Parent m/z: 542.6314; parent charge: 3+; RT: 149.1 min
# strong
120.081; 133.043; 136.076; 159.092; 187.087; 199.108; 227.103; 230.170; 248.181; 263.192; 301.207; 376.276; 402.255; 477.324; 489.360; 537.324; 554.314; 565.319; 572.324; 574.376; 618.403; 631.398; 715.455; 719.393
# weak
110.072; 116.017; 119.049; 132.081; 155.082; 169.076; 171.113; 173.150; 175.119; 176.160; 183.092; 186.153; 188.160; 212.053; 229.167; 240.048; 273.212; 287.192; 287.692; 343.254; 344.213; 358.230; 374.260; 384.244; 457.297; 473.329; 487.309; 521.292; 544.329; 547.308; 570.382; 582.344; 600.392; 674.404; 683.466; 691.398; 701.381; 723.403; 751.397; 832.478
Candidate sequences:
1) [TMT6plex]-ATYWC[Carbamidomethyl]PELK[TMT6plex]	99%
Modified residues: a TMT 6/10/11-plex tag on the N-terminus, carbamidomethylation on C5 and a TMT 6/10/11-plex tag on K9 | Elemental formula: C70[13C]8H118N14[15N]2O19S | Mass error: +2.1 ppm | Explained intensity: 61% | Bonds covered: 8 of 8 | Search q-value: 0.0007 | Order taken from the database: none
Explained peaks:
133.04: imm. C(cam)
136.08: imm. Y
159.09: imm. W
199.11: internal PE-CO
227.10: internal PE
230.17: tag ion
273.21: a1
301.21: b1
358.23: y4 2+
374.26: a2
376.28: y1
384.24: b2-H2O
402.26: b2
489.36: y2
537.32: a3
547.31: b3-H2O
565.32: b3
600.39: y3-H2O
618.40: y3
715.46: y4
723.40: a4
751.40: b4
Likely also present: [TMT6plex]-GPTSFLYGPTK[TMT6plex]/3 at m/z 542.65, with y2 477.32, b4 572.32, y3 574.38, y4 631.40, b5 719.39, b6 832.48

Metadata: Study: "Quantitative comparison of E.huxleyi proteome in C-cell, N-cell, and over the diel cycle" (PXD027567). The origin of the sample is Emiliania huxleyi. Digestion protease: trypsin. Instrument: Q Exactive HF (fragmentation by HCD).